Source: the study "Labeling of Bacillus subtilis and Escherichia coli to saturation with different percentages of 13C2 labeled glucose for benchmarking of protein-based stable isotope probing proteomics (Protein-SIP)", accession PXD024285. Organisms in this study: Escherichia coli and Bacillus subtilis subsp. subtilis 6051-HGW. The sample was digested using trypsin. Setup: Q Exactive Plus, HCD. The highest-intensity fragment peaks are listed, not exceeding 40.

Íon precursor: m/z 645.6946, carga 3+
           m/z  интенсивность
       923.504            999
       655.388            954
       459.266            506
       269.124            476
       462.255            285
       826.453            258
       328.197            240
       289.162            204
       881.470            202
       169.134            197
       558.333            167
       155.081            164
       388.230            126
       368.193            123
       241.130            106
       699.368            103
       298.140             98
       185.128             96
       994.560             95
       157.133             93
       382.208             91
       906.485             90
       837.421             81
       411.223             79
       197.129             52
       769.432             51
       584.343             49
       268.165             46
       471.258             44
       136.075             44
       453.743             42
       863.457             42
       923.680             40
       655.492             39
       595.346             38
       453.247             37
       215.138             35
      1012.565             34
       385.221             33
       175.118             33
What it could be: {"LAGQTIDVTLPGNPVAVGGR": "very high, 99%"}
Modified residues: none
Molecular formula: C84H143N25O27
Protein match: Phenylalanine--tRNA ligase alpha subunit (pheS, P17921)
Protein positions: 88-107
Taxon: Bacillus subtilis
Measured neutral mass: 1934.062 Da
Residues the ladder does not order: L1-A2, G3-T5, V8-L10
Peak assignments: 155.081 = int(PG); 157.133 = a2; 169.134 = int(PV-CO); 175.118 = y1; 185.128 = b2; 197.129 = int(PV); 215.138 = int(TI); 268.165 = int(LPG); 269.124 = int(PGN); 289.162 = y3; 328.197 = y7 2+; 368.193 = int(GNPV); 382.208 = int(LPGN); 385.221 = y8 2+; 388.230 = y4; 453.247 = b5-H2O; 453.743 = y10-NH3 2+; 459.266 = y5; 462.255 = y10 2+; 471.258 = b5; 558.333 = y6; 584.343 = b6; 655.388 = y7; 699.368 = b7; 769.432 = y8; 826.453 = y9; 881.470 = b9-H2O; 906.485 = y10-NH3; 923.504 = y10; 994.560 = b10-H2O; 1012.565 = b10